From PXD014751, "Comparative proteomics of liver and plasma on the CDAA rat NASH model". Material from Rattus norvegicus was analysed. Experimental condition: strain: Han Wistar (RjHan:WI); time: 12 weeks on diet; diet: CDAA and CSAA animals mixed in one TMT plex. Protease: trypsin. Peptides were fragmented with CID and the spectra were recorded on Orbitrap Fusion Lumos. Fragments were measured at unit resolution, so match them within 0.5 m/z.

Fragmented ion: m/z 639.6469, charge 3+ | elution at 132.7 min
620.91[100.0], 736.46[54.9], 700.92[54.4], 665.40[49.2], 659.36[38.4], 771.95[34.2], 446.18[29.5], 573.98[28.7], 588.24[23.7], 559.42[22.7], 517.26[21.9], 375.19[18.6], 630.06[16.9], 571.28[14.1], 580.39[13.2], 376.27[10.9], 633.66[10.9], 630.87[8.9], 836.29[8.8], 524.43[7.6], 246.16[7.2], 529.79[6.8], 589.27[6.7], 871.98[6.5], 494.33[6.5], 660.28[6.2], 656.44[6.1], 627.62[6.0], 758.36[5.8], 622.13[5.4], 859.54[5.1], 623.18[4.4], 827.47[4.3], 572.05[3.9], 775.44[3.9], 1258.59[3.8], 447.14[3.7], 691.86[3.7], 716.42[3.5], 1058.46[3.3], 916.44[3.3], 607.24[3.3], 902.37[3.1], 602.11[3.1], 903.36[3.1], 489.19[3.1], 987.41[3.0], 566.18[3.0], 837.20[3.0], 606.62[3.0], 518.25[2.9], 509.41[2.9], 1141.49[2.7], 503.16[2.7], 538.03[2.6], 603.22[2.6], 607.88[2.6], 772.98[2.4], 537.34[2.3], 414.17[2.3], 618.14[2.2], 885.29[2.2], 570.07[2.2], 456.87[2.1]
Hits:
  [Acetyl]-SAEREATEAATVAAAAEAR: 99%
Modified residues: acetylation on the N-terminus; Molecular formula: C77H129N25O32; Precursor mass error: -2.4 ppm; From protein: Synaptic vesicle membrane protein VAT-1 homolog (Vat1, Q3MIE4); Observed mass: 1915.919 Da
Peak identities: {"246.16": "y2", "375.19": "y3", "446.18": "y4", "517.26": "y5", "588.24": "y6", "659.36": "y7", "758.36": "y8", "859.54": "y9", "716.42": "y15++", "916.44": "b8", "987.41": "b9", "494.33": "b9++", "1058.46": "b10", "529.79": "b10++", "580.39": "b11++", "1258.59": "b12", "630.06": "b12++", "665.40": "b13++", "700.92": "b14++", "736.46": "b15++", "771.95": "b16++", "836.29": "b17++", "871.98": "b18++", "1141.49": "b11-H2O", "620.91": "b12-H2O++", "571.28": "y6-NH3 or b11-H2O++", "633.66": "precursor-H2O+++", "447.14": "y4 iso1", "518.25": "y5 iso1", "589.27": "y6 iso1", "660.28": "y7 iso1"}